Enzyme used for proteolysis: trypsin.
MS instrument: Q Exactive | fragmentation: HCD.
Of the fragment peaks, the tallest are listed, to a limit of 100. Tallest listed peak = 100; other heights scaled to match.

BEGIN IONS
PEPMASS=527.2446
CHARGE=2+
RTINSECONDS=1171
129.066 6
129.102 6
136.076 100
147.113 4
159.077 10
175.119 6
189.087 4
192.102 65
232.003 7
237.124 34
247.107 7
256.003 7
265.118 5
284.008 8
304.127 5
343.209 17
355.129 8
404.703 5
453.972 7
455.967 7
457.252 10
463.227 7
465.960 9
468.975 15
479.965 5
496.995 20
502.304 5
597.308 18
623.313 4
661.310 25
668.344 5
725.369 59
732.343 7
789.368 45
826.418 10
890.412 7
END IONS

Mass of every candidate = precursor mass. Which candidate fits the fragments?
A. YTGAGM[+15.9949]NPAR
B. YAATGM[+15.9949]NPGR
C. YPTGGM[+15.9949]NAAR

YTGAGM[+15.9949]NPAR, option A. A count of matched b and y ions gives 8 for A, 2 for B and 2 for C.

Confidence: high
Annotation: 175.119 [y1], 343.209 [y3], 457.252 [y4], 661.310 [y6], 732.343 [y7], 789.368 [y8], 890.412 [y9], 265.118 [b2], 597.308 [y6-CH4SO], 668.344 [y7-CH4SO], 725.369 [y8-CH4SO], 826.418 [y9-CH4SO], 247.107 [b2-H2O], 304.127 [b3-H2O], 237.124 [a2], 129.066 [int GA], 159.077 [int TG], 136.076 [imm(Y)]